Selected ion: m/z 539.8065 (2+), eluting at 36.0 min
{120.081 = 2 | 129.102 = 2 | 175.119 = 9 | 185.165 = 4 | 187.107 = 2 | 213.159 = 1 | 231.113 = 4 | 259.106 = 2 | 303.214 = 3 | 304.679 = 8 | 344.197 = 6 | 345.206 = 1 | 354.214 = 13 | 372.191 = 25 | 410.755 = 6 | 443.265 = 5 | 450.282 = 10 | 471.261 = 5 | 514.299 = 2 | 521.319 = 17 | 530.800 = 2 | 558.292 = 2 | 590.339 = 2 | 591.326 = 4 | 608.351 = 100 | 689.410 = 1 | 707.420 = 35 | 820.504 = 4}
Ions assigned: 608.351 -> y(5), 707.420 -> y(6), 372.191 -> b(3), 521.319 -> y(4), 354.214 -> y(6)^2, 450.282 -> y(3), 175.119 -> y(1), 304.679 -> y(5)^2, 344.197 -> a(3), 410.755 -> y(7)^2, 471.261 -> b(4), 443.265 -> a(4), 185.165 -> LV-CO internal, 820.504 -> y(7), 231.113 -> a(2), 591.326 -> y(5)-NH3, 303.214 -> y(2), 590.339 -> y(5)-H2O, 558.292 -> b(5), 530.800 -> precursor-H2O^2, 120.081 -> F immonium, 259.106 -> b(2), 187.107 -> VS internal, 345.206 -> y(6)-H2O^2, 213.159 -> LV internal, 689.410 -> y(6)-H2O
Candidate sequences:
#1 [-17.0265]-QFLVSAFKR [99%]
Modified residues: cyclisation to pyroglutamate on the N-terminus; Elemental formula: C52H79N13O12; Precursor error: +1.2 ppm; Explained intensity: 99%; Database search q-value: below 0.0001; Protein's organism: Akkermansia muciniphila; Measured neutral mass: 1077.598 Da; Residues whose order the peaks leave open: Q1-F2

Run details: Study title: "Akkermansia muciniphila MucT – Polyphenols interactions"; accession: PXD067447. The sample was prepared from Akkermansia muciniphila ATCC BAA-835. Recorded for this sample: strain: MucT (ATCC BAA-835); material: cells; medium: basal medium; treatment: vehicle control; time: 12 h. Proteolysis: trypsin. Instrument and fragmentation method: Orbitrap Exploris 480, HCD.